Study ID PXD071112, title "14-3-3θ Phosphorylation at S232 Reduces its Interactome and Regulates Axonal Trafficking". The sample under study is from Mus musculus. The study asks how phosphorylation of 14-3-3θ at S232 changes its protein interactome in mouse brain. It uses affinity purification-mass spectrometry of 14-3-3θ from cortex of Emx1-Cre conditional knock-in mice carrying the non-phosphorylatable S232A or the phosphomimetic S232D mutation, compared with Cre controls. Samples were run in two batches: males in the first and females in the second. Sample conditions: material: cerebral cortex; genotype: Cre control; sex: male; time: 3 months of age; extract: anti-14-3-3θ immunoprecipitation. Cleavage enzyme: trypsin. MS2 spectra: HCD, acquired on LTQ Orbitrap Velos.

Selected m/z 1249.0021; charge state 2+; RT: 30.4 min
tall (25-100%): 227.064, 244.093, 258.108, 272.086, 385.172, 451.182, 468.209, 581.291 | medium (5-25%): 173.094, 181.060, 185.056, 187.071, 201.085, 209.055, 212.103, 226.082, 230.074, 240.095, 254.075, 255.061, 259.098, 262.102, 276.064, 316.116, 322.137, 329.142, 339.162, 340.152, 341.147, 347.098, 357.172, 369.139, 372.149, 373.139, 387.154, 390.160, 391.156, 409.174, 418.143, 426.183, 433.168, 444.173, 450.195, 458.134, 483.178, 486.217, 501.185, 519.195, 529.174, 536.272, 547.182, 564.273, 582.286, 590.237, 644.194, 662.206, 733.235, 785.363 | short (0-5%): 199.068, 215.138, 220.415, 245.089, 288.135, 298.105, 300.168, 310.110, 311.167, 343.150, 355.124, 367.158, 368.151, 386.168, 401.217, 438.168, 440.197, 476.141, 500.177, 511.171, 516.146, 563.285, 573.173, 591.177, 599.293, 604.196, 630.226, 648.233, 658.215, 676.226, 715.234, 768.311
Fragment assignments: int GE (187.071), int AE (201.085), int LT (215.138), int AGE-H2O (240.095), a2 (244.093), b2-H2O (254.075), b2-NH3 (255.061), int AGE (258.108), y2 (262.102), b2 (272.086), int C[Carbamidomethyl]D (276.064), int LW (300.168), int AAEG (329.142), int C[Carbamidomethyl]DA (347.098), a3 (357.172), b3-H2O (367.158), y4-H2O (372.149), b3 (385.172), y4 (390.160), int TLW (401.217), b4-H2O (468.209), int GEEC[Carbamidomethyl] (476.141), b4 (486.217), y5-H2O (501.185), b5-H2O (581.291), y6 (590.237)
Top hit: [Acetyl]-DNLTLWTSDSAGEEC[Carbamidomethyl]DAAEGAEN, 40%
Precursor neutral mass: 2495.990 Da